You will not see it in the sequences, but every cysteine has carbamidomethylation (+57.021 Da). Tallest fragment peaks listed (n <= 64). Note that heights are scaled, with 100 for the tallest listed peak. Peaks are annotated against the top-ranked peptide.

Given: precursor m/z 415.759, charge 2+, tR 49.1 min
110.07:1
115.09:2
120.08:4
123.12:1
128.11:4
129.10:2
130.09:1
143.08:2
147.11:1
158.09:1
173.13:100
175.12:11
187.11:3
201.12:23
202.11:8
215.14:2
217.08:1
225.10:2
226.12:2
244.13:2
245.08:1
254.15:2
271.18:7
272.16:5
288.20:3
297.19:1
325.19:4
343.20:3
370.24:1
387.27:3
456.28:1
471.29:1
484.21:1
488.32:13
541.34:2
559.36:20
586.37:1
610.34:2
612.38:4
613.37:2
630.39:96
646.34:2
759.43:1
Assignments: 175.12: y1 +R, 288.20: y2 +I, 387.27: y3 +V, 488.32: y4 +T, 559.36: y5 +A, 630.39: y6 +A, 201.12: b2 +SI, 272.16: b3 +A, 343.20: b4 +A, 158.09: y1-17, 271.18: y2-17, 370.24: y3-17, 471.29: y4-17, 541.34: y5-18, 612.38: y6-18, 613.37: y6-17, 254.15: b3-18, 325.19: b4-18, 173.13: a2, 115.09: internal-AA-28, 143.08: internal-AA, 226.12: internal-AAT-18, 244.13: internal-AAT
Peptide call: SIAATVIR - near certain
PTMs: none; Elemental formula: C36H67N11O11; Monoisotopic mass: 829.5022 Da; Bonds covered: 6 of 7; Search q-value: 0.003; Measured neutral mass: 829.503 Da; Order taken from the database: S1-I2

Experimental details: The proteins had been digested by trypsin. Note that the data were acquired on Orbitrap Exploris 480 with HCD fragmentation.